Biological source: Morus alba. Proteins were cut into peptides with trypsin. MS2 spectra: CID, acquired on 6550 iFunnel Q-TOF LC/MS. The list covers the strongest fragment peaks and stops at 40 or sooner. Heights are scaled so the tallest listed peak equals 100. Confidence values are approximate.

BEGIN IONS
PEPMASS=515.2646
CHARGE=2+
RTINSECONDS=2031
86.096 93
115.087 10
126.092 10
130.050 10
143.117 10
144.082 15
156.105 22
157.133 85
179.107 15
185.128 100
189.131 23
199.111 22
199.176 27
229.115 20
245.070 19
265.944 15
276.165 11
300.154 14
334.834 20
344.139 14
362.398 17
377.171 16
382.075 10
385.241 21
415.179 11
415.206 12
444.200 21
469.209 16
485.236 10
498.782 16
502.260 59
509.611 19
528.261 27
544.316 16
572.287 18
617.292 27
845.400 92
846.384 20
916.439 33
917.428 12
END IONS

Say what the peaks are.
  276.165 y2
  502.260 y4
  617.292 y5
  845.400 y7
  916.439 y8
  185.128 b2
  300.154 b3
  528.261 b5
  485.236 y4-NH3
  157.133 a2
  415.179 internal ADLD
  86.096 imm L/I

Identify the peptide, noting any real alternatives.
LADLDPETR
Conf.: 99%